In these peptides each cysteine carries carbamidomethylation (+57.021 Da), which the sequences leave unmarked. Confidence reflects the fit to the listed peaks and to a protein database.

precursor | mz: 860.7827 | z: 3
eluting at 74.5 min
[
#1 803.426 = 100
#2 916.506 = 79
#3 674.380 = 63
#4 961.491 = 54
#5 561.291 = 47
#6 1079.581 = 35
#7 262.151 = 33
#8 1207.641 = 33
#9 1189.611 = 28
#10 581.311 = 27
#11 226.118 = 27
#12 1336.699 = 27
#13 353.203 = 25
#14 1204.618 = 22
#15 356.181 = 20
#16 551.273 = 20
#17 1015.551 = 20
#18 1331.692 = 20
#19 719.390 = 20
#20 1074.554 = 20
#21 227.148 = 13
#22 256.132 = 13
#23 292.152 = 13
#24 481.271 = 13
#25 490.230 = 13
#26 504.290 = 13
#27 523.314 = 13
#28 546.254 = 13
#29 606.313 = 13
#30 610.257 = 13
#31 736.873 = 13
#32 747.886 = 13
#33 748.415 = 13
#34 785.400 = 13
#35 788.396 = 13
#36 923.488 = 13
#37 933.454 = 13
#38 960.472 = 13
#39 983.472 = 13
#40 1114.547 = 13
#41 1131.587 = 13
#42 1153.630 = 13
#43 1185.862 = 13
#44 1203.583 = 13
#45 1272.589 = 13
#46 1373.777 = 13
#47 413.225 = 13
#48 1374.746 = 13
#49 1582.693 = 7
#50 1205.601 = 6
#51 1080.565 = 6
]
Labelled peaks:
ion	m/z
y7	803.426
y8	916.506
y6	674.380
y5	561.291
y9	1079.581
y2	262.151
y10	1207.641
y10-18	1189.611
internal-PQLNQ	581.311
internal-PQ	226.118
y11	1336.699
y17^2+	1015.551
internal-PPWPQL	719.390
y4	504.290
y7-18	785.400
b10-17	1114.547
b10	1131.587
y20^2+	1205.601
Peptide matches:
1. GLPPWPQLNQLEQYLEIGLESR (0.99)
PTMs: none
Calculated monoisotopic mass: 2579.3384 Da
Bonds covered: 12 of 21
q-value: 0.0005
Precursor neutral mass: 2579.326 Da
Order taken from the database: G1-L2, P3-W5, P6-Q10, L19-E20, S21-R22

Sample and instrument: The digest was prepared with trypsin.